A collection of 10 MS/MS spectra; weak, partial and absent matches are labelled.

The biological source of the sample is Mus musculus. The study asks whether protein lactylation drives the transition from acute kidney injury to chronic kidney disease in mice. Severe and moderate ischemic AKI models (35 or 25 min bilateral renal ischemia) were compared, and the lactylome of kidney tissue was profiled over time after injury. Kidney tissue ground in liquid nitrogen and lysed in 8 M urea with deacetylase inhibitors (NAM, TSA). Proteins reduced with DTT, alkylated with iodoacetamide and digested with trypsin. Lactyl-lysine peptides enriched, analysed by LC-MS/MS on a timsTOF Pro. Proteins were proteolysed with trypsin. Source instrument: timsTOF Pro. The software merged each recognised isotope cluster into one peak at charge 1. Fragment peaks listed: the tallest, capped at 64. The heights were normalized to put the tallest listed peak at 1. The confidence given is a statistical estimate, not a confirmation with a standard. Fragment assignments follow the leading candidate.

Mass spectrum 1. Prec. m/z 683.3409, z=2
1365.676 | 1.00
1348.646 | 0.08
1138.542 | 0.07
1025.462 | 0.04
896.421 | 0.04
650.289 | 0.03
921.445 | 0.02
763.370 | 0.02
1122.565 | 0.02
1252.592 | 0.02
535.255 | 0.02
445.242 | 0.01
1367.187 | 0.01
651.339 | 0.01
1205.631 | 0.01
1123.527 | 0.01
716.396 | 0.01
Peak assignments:
* 535.255 = y4
* 896.421 = y6 +K[+86.0368]M[+15.9949]
* 1025.462 = y7 +E
* 1138.542 = y8 +L
* 1252.592 = y9 +N
* 651.339 = precursor-CH4SO++
* 1365.676 = precursor
Candidates:
- LNLEK[+86.0368]M[+15.9949]MEQK | unlikely, 35%
Observed mass: 1364.667 Da

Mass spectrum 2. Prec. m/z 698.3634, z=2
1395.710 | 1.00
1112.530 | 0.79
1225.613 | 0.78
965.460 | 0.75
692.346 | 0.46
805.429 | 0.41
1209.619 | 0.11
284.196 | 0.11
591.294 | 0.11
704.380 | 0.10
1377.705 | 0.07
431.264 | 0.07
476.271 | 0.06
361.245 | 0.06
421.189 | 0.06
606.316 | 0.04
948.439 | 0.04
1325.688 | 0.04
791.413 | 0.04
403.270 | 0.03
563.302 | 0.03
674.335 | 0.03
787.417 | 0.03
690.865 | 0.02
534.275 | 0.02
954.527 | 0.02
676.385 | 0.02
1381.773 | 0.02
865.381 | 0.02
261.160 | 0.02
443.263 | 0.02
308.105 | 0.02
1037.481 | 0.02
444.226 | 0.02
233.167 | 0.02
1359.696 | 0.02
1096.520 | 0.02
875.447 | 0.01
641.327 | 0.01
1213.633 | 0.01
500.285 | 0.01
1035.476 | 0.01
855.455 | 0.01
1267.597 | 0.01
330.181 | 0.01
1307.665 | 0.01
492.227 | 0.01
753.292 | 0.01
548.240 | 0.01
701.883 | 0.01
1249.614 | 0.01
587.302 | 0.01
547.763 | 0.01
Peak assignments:
* 361.245 = y2 +K[+86.0368]K
* 476.271 = y3 +D
* 692.346 = y5 +SE
* 805.429 = y6 +L
* 965.460 = y7 +C[+57.0215]
* 1112.530 = y8 +F
* 1225.613 = y9 +L
* 284.196 = b3 +AVL
* 431.264 = b4 +F
* 591.294 = b5 +C[+57.0215]
* 704.380 = b6 +L
* 791.413 = b7 +S
* 1035.476 = b9 +ED
* 1249.614 = b10 +K[+86.0368]
* 587.302 = y4-H2O
* 674.335 = y5-H2O
* 787.417 = y6-H2O
* 948.439 = y7-NH3
* 547.763 = y8-H2O++
* 1307.665 = y10-NH3
* 403.270 = a4
* 563.302 = a5
* 676.385 = a6
* 1395.710 = precursor
* 233.167 = internal-LF-CO
* 261.160 = internal-LF
* 308.105 = internal-FC[+57.0215]
* 421.189 = internal-LFC[+57.0215]
* 534.275 = internal-LFC[+57.0215]L
Candidates:
- AVLFC[+57.0215]LSEDK[+86.0368]K | probable, 90%
Mods: carbamidomethylation on C5 and hydroxyisobutyrylation on K10; Precursor mass error: +0.5 ppm; Share of listed intensity explained: 90%; Observed mass: 1394.712 Da

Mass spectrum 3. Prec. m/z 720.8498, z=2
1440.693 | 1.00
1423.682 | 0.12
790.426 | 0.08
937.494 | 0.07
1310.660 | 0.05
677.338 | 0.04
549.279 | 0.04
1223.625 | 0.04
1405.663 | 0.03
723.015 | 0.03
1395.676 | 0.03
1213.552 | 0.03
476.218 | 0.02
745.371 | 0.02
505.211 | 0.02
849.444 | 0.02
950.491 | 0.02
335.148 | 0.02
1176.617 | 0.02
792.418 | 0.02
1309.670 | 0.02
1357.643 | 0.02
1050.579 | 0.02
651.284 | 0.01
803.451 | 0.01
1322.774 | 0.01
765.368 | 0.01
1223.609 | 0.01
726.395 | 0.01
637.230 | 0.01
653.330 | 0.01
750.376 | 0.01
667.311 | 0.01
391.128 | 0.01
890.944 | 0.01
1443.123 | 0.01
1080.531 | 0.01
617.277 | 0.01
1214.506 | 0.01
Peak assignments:
* 335.148 = y2 +C[+57.0215]R
* 549.279 = y3 +K[+86.0368]
* 677.338 = y4 +Q
* 790.426 = y5 +L
* 937.494 = y6 +F
* 1050.579 = y7 +L
* 1309.670 = y10 +SDG
* 391.128 = b4
* 651.284 = b6 +LF
* 1440.693 = precursor
Candidates:
- MSDGLFLQK[+86.0368]C[+57.0215]R | probable, 90%
Mods: hydroxyisobutyrylation on K9 and carbamidomethylation on C10; Precursor mass error: -3.5 ppm; Share of listed intensity explained: 67%; Observed mass: 1439.685 Da

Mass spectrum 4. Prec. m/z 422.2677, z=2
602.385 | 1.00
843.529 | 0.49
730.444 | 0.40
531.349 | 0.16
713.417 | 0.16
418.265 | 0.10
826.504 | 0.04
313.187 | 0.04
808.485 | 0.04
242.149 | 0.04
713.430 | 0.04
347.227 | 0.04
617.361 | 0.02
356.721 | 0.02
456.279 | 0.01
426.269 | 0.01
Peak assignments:
* 347.227 = y2 +K[+72.0211]K
* 418.265 = y3 +A
* 531.349 = y4 +I
* 602.385 = y5 +A
* 730.444 = y6 +Q
* 242.149 = b2 +IQ
* 313.187 = b3 +A
* 426.269 = b4 +I
* 713.417 = y6-NH3
* 843.529 = precursor
* 456.279 = internal-AIAK[+72.0211]
Candidates:
- IQAIAK[+72.0211]K | likely, 65%
- IQAIAKK[+72.0211] | unlikely, 5%
Observed mass: 842.521 Da

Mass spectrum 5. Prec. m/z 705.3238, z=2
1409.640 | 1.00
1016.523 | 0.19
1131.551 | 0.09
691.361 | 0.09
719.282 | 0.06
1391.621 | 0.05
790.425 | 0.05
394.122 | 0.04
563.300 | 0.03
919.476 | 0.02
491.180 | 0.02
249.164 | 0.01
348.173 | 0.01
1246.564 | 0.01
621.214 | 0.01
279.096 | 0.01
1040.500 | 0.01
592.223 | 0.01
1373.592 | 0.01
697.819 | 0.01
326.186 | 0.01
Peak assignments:
* 563.300 = y4
* 691.361 = y5 +Q
* 790.425 = y6 +V
* 919.476 = y7 +E
* 1016.523 = y8 +P
* 1131.551 = y9 +D
* 1246.564 = y10 +D
* 279.096 = b2 +YD
* 394.122 = b3 +D
* 491.180 = b4 +P
* 719.282 = b6 +EV
* 1409.640 = precursor
Candidates:
- YDDPEVQK[+72.0211]DTK | probable, 90%
Mods: lactylation on K8; Precursor mass error: -2.0 ppm; Share of listed intensity explained: 91%; Observed mass: 1408.633 Da

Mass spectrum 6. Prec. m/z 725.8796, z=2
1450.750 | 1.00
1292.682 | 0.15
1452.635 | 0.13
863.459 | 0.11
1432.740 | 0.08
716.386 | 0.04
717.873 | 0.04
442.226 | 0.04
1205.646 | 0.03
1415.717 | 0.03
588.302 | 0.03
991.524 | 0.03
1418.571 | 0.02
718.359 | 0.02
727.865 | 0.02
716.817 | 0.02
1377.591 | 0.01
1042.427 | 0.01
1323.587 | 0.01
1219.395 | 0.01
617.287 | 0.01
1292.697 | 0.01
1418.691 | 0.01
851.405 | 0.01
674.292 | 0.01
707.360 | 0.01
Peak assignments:
* 716.386 = y6
* 863.459 = y7 +F
* 991.524 = y8 +Q
* 1205.646 = y9 +K[+86.0368]
* 1292.682 = y10 +S
* 588.302 = b5
* 442.226 = b4-H2O
* 1450.750 = precursor
Candidates:
- SASK[+86.0368]QFNNEVLK | possible, 40%
Observed mass: 1449.745 Da

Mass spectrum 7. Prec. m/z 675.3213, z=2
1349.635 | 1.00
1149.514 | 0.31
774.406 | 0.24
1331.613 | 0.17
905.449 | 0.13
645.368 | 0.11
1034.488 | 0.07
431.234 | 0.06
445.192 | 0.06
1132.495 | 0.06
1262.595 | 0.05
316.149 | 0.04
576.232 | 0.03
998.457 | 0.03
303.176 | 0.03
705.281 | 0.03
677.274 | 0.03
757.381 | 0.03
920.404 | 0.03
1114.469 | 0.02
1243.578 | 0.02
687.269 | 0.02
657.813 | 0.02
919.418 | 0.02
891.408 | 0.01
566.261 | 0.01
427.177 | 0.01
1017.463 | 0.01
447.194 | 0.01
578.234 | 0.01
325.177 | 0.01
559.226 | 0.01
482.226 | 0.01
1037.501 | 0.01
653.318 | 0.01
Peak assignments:
* 303.176 = y2 +QR
* 431.234 = y3 +Q
* 645.368 = y4 +K[+86.0368]
* 774.406 = y5 +E
* 905.449 = y6 +M
* 1034.488 = y7 +E
* 1149.514 = y8 +D
* 1262.595 = y9 +L
* 316.149 = b3 +SLD
* 445.192 = b4 +E
* 576.232 = b5 +M
* 705.281 = b6 +E
* 757.381 = y5-NH3
* 1017.463 = y7-NH3
* 1132.495 = y8-NH3
* 566.261 = y8-H2O++
* 427.177 = b4-H2O
* 687.269 = b6-H2O
* 677.274 = a6
* 1349.635 = precursor
Candidates:
- SLDEMEK[+86.0368]QQR | probable, 90%
Mods: hydroxyisobutyrylation on K7; Precursor mass error: -0.9 ppm; Share of listed intensity explained: 85%; Observed mass: 1348.628 Da

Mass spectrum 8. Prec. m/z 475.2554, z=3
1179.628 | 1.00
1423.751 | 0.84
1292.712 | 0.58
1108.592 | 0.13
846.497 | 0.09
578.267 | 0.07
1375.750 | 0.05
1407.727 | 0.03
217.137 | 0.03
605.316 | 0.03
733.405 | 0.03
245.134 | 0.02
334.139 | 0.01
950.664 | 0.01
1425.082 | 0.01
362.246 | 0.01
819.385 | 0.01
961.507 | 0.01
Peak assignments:
* 846.497 = y6
* 1108.592 = y8 +DF
* 1179.628 = y9 +A
* 1292.712 = y10 +L
* 217.137 = a2
* 1423.751 = precursor
* 334.139 = internal-ADF
Candidates:
- MLADFLSKEK[+86.0368]R | unlikely, 25%
- MLADFLSK[+86.0368]EKR | unlikely, 15%
Observed mass: 1422.744 Da

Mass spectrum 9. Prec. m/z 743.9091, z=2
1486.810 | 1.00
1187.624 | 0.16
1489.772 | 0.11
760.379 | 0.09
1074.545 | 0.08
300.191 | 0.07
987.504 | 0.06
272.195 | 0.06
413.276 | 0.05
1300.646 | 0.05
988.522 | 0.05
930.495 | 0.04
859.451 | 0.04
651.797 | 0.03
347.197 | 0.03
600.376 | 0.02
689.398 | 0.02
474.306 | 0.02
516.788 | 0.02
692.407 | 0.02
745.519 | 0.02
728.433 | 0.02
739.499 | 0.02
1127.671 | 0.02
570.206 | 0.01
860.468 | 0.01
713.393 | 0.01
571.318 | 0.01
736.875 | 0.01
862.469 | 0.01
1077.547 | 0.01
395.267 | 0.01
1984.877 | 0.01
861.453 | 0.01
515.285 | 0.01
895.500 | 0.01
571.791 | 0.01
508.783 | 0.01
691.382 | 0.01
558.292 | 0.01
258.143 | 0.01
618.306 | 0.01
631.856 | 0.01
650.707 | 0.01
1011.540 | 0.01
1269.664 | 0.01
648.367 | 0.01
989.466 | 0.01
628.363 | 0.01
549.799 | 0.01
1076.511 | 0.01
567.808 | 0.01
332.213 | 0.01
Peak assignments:
* 347.197 = y3 +EAK
* 618.306 = y6 +EAA
* 760.379 = y8 +AA
* 859.451 = y9 +V
* 930.495 = y10 +A
* 987.504 = y11 +G
* 1074.545 = y12 +S
* 1187.624 = y13 +L
* 300.191 = b2 +K[+72.0211]V
* 413.276 = b3 +L
* 628.363 = b6 +SGA
* 1269.664 = b13
* 395.267 = b3-H2O
* 272.195 = a2
* 1486.810 = precursor
* 258.143 = internal-LSG
Candidates:
- K[+72.0211]VLSGAVAAEAAEAK | probable, 90%
Mods: lactylation on K1; Precursor mass error: -0.2 ppm; Share of listed intensity explained: 71%; Observed mass: 1485.804 Da

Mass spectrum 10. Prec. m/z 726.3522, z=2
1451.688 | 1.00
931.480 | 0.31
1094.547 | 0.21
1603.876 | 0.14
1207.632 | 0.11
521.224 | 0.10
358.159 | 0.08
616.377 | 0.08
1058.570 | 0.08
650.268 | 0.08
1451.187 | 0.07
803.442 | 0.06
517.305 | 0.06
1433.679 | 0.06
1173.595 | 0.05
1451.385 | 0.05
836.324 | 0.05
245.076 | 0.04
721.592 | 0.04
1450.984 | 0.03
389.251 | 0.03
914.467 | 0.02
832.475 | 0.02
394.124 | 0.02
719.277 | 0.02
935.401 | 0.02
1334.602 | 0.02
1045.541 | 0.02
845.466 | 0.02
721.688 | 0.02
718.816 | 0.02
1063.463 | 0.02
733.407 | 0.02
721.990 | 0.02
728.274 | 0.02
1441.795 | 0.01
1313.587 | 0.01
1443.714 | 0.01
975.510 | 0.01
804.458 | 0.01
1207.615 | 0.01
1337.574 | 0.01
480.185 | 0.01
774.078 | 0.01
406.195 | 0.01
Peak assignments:
* 389.251 = y2 +K[+86.0368]R
* 517.305 = y3 +Q
* 616.377 = y4 +V
* 931.480 = y7 +EDA
* 1094.547 = y8 +Y
* 1207.632 = y9 +L
* 245.076 = b2 +DE
* 358.159 = b3 +L
* 521.224 = b4 +Y
* 650.268 = b5 +E
* 836.324 = b7 +DA
* 935.401 = b8 +V
* 1063.463 = b9 +Q
* 914.467 = y7-NH3
* 406.195 = internal-ELY
Candidates:
- DELYEDAVQK[+86.0368]R | probable, 90%
Mods: hydroxyisobutyrylation on K10; Precursor mass error: -2.9 ppm; Share of listed intensity explained: 39%; Observed mass: 1450.690 Da